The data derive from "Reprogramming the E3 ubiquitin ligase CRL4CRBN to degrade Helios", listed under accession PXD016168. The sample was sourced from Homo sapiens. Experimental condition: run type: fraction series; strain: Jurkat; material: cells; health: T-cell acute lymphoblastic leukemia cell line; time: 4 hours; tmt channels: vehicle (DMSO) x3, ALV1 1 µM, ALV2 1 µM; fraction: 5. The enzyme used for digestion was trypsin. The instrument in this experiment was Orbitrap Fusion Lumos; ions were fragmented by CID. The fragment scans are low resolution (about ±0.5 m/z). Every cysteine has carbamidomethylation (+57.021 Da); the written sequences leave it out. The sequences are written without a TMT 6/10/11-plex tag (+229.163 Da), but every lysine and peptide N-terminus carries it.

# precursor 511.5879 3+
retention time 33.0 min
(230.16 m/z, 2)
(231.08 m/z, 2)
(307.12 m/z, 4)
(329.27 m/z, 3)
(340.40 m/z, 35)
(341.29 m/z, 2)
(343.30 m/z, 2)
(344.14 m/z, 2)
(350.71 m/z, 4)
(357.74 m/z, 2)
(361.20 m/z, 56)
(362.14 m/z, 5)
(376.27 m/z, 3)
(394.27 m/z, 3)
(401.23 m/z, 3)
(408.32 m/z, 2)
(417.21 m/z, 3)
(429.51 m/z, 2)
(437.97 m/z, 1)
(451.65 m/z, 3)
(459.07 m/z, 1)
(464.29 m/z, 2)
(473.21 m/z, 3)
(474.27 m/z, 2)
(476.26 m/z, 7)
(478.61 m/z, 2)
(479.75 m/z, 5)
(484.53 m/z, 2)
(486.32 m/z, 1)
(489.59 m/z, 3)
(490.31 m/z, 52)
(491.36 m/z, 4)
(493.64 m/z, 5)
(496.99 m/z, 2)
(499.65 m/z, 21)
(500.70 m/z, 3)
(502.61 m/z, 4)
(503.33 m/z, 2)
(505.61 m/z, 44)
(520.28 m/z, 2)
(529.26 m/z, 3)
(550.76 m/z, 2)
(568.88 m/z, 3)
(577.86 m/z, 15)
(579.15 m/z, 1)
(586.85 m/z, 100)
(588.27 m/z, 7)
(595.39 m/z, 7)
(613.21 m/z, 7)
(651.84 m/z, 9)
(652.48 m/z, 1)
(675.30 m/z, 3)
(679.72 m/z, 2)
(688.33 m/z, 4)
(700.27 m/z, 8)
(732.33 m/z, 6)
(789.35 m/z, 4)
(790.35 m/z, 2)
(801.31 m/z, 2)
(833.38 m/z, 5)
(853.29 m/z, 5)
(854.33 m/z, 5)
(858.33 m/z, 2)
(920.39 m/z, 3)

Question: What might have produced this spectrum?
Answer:
1) LMNSGTSHDWR, probability 0.99

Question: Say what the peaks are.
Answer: y5 2+ (350.71), y2 (361.20), y2 iso1 (362.14), y6 2+ (401.23), b6 2+ (417.21), y8 2+ (473.21), y3 (476.26), parent-H2O 3+ (505.61), b8 2+ (529.26), b9-H2O 2+ (577.86), b9 2+ (586.85), b3 (588.27), y4 (613.21), b4 (675.30), b10 2+ (679.72), y5 (700.27), b5 (732.33), y6 (801.31), b6 (833.38), y7 (858.33), b7 (920.39)

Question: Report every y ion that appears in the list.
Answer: y2, y3, y4, y5, y6, y7 and y8.

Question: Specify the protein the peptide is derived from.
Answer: Transcription initiation factor TFIID subunit 2 (TAF2, Q6P1X5), residues 956 to 966.

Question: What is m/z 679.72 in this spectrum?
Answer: Peak m/z 679.72 -> b10 2+: the first 10 residues (LMNSGTSHDW), charge 2+.

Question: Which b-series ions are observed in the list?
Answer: b3, b4, b5, b6, b7, b8, b9 and b10.